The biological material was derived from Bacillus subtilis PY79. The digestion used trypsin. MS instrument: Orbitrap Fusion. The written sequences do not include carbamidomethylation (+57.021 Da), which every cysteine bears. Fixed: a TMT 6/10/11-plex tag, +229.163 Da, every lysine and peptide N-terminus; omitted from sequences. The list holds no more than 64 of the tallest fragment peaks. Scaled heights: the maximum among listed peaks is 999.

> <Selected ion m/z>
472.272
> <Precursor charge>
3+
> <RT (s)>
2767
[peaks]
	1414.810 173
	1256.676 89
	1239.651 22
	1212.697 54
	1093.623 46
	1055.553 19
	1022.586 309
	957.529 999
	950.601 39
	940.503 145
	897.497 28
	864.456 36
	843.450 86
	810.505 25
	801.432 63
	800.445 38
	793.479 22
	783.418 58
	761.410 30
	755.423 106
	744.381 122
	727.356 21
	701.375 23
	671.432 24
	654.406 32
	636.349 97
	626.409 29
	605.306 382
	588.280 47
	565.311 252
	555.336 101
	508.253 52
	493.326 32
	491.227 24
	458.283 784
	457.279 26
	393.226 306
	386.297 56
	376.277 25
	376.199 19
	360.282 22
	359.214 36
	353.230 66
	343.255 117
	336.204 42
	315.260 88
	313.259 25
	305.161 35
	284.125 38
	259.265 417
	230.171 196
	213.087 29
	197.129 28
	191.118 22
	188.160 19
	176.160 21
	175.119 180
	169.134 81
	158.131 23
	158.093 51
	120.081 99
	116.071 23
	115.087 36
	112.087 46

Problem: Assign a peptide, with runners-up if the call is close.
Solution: IDPVRPDAFR
Confidence: almost certain, 99%

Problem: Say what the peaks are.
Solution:
mz,ion
112.087,Imm-R-NH3
120.081,Imm-F
158.093,y1-NH3
169.134,internal PV-CO
175.119,y1
197.129,internal PV
213.087,internal DP
230.171,whole tag
284.125,internal PDA
305.161,y2-NH3
315.260,a1
343.255,b1
353.230,internal PVR
376.199,y3-NH3
393.226,y3
458.283,b2
491.227,y4-NH3
508.253,y4
555.336,b3
565.311,internal PVRPD
588.280,y5-NH3
605.306,y5
626.409,a4
636.349,internal PVRPDA
654.406,b4
744.381,y6-NH3
761.410,y6
793.479,b5-NH3
810.505,b5
843.450,y7-NH3
940.503,y8-NH3
957.529,y8
1022.586,b7
1093.623,b8
1414.810,parent

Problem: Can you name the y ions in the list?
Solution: y1, y3, y4, y5, y6 and y8.

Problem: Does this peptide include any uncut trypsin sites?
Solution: The peptide contains none.

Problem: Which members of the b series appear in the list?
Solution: b1, b2, b3, b4, b5, b7 and b8.

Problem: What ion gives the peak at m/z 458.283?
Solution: Peak m/z 458.283 -> b2: the first 2 residues (ID), charge 1+.